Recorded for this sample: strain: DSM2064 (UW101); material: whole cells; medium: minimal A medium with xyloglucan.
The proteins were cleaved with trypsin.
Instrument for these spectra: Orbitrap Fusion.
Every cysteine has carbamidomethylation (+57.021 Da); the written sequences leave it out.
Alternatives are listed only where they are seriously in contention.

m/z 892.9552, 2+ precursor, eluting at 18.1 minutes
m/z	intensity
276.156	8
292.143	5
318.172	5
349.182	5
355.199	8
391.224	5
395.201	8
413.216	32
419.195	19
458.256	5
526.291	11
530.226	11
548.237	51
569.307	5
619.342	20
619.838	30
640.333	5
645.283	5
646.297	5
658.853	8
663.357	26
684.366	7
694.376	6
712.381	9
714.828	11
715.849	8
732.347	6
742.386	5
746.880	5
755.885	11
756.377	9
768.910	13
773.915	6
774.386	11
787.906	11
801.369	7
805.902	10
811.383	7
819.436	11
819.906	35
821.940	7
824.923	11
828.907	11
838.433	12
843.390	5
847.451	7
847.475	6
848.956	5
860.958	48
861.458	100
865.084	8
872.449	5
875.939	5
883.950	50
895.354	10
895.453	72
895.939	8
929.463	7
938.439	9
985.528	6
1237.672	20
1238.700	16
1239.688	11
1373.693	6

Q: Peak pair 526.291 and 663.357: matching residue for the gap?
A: The gap is 137.066, which matches histidine (H), residue mass 137.059.

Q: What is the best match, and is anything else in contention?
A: M(+15.99)TGLEPGVHAIHIHEK, probability 0.99

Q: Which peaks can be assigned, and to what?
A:
y2	276.156
b4-CH4SO	355.199
y3-H2O	395.201
y3	413.216
b4	419.195
y4	526.291
b5-H2O	530.226
b5	548.237
y11 2+	619.342
y11 2+ isotope	619.838
b6	645.283
y5	663.357
y14 2+	768.910
b8	801.369
y15 2+	819.436
b15 2+	819.906
y7	847.475
parent-CH4SO 2+	860.958
parent-H2O 2+	883.950
b9	938.439
y11	1237.672

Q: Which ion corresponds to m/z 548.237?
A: m/z 548.237 is assigned as b5, that is, the first 5 residues (MTGLE), charge 1+.

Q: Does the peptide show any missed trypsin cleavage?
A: Count: 0.

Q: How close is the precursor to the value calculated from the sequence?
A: That is an error of -4.5 ppm, since the calculated m/z is 892.9592.